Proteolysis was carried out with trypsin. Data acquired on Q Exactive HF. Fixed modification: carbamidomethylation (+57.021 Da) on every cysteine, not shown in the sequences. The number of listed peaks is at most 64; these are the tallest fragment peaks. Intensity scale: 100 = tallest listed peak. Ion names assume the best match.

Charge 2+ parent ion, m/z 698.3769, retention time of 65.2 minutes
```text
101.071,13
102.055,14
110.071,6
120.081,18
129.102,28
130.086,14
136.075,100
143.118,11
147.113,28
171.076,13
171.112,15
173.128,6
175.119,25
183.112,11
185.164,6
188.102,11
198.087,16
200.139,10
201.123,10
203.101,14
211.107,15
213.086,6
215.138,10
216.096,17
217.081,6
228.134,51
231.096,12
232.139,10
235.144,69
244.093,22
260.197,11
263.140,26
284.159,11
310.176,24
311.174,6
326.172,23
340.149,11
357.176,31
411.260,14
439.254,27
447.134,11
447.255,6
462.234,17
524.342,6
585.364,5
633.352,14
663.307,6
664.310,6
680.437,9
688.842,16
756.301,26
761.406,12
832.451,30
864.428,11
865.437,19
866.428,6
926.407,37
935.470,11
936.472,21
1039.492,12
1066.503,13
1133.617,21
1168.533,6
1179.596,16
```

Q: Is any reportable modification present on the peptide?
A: Nope.

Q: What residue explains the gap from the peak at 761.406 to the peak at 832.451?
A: The difference is 71.045, which corresponds to alanine (A), residue mass 71.037.

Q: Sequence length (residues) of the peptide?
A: 13 residues.

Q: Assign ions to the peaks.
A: y1+ = 147.113, y4+ = 447.255, y6+ = 633.352, y7+ = 761.406, y8+ = 832.451, y11+ = 1133.617, b2+ = 263.140, y1-H2O+ = 129.102, y1-NH3+ = 130.086, a2+ = 235.144, imm. Q = 101.071, imm. Y = 136.075

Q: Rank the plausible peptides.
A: YVTSLAQSVNSVK 99%

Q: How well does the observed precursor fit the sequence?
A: Using the theoretical m/z of 698.3775, one obtains an error of -0.9 ppm.

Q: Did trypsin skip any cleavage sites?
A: Count: 0.

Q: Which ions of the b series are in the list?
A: b2.